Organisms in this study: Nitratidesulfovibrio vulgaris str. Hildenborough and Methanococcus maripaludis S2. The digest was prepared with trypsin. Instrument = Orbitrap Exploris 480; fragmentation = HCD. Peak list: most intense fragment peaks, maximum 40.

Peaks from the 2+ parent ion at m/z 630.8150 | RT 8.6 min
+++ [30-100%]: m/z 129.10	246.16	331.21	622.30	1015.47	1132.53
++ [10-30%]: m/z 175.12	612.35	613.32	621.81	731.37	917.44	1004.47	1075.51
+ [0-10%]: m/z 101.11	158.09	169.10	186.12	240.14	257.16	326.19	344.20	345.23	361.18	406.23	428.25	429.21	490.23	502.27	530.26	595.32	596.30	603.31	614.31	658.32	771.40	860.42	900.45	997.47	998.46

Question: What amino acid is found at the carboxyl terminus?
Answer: Arginine, written R.

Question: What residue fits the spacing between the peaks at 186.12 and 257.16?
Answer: For a gap of 71.04, the match is alanine (A), with residue mass 71.04.

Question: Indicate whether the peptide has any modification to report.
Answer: Nope.

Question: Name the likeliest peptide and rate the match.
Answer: KGASGEQLEDAR (very strong, 99%)

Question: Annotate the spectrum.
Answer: {"101.11": "a1", "158.09": "y1-NH3", "169.10": "b2-NH3", "175.12": "y1", "186.12": "b2", "240.14": "b3-NH3", "246.16": "y2", "257.16": "b3", "326.19": "b4-H2O", "361.18": "y3", "490.23": "y4", "530.26": "b6", "603.31": "y5", "621.81": "prec-H2O++", "622.30": "prec-NH3++", "658.32": "b7", "731.37": "y6", "771.40": "b8", "860.42": "y7", "900.45": "b9", "917.44": "y8", "997.47": "b10-H2O", "998.46": "b10-NH3", "1004.47": "y9", "1015.47": "b10", "1075.51": "y10", "1132.53": "y11"}

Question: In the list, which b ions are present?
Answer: b2, b3, b6, b7, b8, b9 and b10.

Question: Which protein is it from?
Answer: Vitamin B12-dependent ribonucleotide reductase (DVU_3379, Q725P5, Nitratidesulfovibrio vulgaris), residues 55 to 66.

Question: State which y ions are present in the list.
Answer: y1, y2, y3, y4, y5, y6, y7, y8, y9, y10 and y11.